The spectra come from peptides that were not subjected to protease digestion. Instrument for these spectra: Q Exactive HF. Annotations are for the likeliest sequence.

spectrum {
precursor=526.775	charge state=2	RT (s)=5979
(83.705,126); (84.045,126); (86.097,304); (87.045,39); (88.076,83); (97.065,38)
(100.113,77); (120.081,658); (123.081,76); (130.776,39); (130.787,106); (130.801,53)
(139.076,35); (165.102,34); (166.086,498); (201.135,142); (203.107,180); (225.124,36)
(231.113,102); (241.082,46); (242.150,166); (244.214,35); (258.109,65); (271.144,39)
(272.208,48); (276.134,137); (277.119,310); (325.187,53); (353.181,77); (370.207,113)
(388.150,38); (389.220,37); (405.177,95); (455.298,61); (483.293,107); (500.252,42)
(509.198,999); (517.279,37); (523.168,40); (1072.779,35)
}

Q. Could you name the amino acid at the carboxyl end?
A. Phenylalanine [F].

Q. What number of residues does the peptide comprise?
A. 9 residues.

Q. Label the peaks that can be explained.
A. 166.086: y1 +F, 242.150: b2 +IQ, 370.207: b4 +AG, 483.293: b5 +I, 277.119: y2-H2O, 405.177: y3-H2O, 225.124: b2-NH3, 353.181: b4-NH3, 455.298: a5, 258.109: int. QE, 276.134: int. FQ, 389.220: int. IFQ, 84.045: E-H2O immonium, 86.097: L/I immonium, 120.081: F immonium

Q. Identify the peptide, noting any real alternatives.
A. IQAGIFQEF
Match confidence: confident

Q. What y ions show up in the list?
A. y1.

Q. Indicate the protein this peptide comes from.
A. Cell cycle checkpoint protein RAD1 (RAD1, O60671), residues 65 to 73.